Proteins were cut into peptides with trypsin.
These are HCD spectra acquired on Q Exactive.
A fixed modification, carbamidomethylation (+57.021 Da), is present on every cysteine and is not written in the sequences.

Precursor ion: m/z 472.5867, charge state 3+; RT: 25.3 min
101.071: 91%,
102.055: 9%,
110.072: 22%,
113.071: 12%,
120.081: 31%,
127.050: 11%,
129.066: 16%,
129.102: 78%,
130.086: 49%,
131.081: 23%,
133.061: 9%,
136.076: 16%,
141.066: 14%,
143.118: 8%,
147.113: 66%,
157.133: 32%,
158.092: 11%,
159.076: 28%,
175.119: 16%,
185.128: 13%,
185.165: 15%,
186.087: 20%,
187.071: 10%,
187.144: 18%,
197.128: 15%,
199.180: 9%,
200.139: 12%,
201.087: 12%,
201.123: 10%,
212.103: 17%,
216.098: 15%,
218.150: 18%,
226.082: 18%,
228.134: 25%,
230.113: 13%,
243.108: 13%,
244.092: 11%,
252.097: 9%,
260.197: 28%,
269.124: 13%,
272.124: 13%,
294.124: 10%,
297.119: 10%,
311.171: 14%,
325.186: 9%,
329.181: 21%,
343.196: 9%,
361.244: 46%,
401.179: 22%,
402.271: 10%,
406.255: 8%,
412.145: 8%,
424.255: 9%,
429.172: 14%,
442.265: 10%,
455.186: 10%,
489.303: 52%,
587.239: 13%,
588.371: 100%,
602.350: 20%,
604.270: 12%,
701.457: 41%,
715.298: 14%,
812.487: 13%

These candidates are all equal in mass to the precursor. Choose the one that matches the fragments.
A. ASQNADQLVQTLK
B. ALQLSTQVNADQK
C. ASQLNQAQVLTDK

Answer: A (ASQNADQLVQTLK).

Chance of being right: 99%
Peak assignments: 588.37 is y5 | 101.07 is imm Q | 129.10 is y1-H2O | 147.11 is y1 | 489.30 is y4 | 130.09 is y1-NH3 | 361.24 is y3 | 701.46 is y6 | 159.08 is b2 | 260.20 is y2 | 228.13 is int. VQ | 131.08 is a2 | 401.18 is b4 | 329.18 is int. VQT | 186.09 is int. NA | 212.10 is int. QT-H2O | 216.10 is int. SQ | 311.17 is int. VQT-H2O | 141.07 is b2-H2O | 429.17 is int. QNAD | 715.30 is b7 | 230.11 is int. QT | 243.11 is int. QN | 587.24 is b6 | 269.12 is b3-H2O | 812.49 is y7-NH3 | 200.14 is int. VQ-CO | 158.09 is int. NA-CO | 244.09 is int. DQ | 187.07 is int. AD | 442.27 is int. LVQT | 455.19 is b5-NH3 | 343.20 is int. QTL | 325.19 is int. QTL-H2O | 406.26 is y7-H2O++